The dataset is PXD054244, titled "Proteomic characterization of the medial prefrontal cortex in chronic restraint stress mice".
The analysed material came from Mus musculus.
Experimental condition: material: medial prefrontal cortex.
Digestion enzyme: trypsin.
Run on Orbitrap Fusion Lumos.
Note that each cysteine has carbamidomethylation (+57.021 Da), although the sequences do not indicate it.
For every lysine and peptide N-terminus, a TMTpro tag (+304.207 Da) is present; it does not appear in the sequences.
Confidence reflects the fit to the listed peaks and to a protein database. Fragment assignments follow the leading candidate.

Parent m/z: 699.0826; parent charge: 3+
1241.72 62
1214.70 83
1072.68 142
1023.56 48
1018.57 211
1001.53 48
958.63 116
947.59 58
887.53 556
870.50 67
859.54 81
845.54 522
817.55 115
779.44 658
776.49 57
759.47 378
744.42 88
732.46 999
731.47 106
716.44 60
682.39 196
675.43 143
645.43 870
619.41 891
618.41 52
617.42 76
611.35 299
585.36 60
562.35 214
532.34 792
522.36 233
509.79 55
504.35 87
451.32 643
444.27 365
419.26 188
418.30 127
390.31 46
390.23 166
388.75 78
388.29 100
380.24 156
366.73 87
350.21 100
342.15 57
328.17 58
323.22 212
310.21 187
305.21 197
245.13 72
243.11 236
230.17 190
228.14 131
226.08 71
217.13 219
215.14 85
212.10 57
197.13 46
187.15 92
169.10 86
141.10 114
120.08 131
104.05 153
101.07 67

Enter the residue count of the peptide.
14 residues.

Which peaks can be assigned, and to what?
451.32 = y1, 611.35 = y2, 682.39 = y3, 779.44 = y4, 390.23 = y4++, 1023.56 = y6, 418.30 = b1, 562.35 = b3, 732.46 = b5, 845.54 = b6, 958.63 = b7, 1072.68 = b8, 390.31 = a1, 817.55 = a6, 120.08 = imm. F, 305.21 = intact tag

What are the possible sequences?
IGSIGIINPFPACK
Est. probability: 0.99